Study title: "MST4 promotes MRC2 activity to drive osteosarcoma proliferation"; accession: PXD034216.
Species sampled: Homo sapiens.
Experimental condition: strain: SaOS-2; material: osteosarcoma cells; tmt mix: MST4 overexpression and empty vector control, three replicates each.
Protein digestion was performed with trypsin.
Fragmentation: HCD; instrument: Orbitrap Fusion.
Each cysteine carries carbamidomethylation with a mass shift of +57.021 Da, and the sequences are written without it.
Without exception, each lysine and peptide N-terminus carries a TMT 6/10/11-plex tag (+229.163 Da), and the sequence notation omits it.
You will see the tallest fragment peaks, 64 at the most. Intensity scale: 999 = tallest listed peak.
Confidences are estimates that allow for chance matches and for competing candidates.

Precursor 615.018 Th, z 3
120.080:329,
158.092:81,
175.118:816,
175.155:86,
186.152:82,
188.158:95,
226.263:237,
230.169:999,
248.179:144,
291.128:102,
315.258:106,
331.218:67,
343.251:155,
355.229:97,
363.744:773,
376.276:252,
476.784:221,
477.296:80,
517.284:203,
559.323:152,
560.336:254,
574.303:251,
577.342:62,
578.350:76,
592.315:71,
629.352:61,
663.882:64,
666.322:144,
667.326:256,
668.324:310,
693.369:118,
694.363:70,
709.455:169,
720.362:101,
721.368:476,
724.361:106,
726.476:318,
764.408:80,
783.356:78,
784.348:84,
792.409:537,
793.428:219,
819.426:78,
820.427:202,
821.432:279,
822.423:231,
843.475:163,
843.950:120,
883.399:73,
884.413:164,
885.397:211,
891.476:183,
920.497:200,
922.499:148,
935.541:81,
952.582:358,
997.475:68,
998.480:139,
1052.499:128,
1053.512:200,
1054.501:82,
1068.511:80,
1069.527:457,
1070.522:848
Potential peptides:
- TADGFAVPEPPKR (confidence 0.99)
Mods: only the fixed ones | Elemental formula: C78[13C]8H137N19[15N]2O23 | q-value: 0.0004 | Species: Homo sapiens | Order not fixed by the main ion series: A2-D3, P8-E9, P10-K12
Matched peaks: y1 at 175.118, y4 at 726.476, y4(2+) at 363.744, y6 at 952.582, y6(2+) at 476.784, y10(2+) at 663.882, b1 at 331.218, b3 at 517.284, b4 at 574.303, b5 at 721.368, b6 at 792.409, b7 at 891.476, y1-NH3 at 158.092, y4-NH3 at 709.455, y4-NH3(2+) at 355.229, y6-NH3 at 935.541, a6 at 764.408, immonium F at 120.080, tag ion at 230.169